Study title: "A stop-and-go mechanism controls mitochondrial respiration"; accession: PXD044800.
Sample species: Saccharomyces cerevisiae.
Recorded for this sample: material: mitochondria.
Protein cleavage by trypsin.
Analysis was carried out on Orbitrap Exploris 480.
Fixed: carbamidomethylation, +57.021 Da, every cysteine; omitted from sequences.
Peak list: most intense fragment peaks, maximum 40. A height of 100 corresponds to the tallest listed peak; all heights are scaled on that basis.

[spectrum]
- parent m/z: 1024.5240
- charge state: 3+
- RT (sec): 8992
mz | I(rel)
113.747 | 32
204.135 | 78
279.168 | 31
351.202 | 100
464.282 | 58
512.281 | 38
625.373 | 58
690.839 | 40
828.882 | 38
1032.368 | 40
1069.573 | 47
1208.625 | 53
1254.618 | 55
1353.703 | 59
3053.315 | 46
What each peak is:
- y2, 204.135
- y3, 351.202
- y4, 464.282
- b11, 1069.573
- y10, 1208.625
- b14, 1254.618
- b15, 1353.703
Likeliest peptide: GCGANILRGVAGAGVISM(ox)YDQLQM(ox)ILFGK
Conf.: 0.90
Elemental formula: C133H219N37O40S3
Matched intensity: 58%
Bond coverage: 7 of 28
Protein: ADP,ATP carrier protein 2 (PET9, P18239)
Position in protein: 287-315
Precursor neutral mass: 3070.550 Da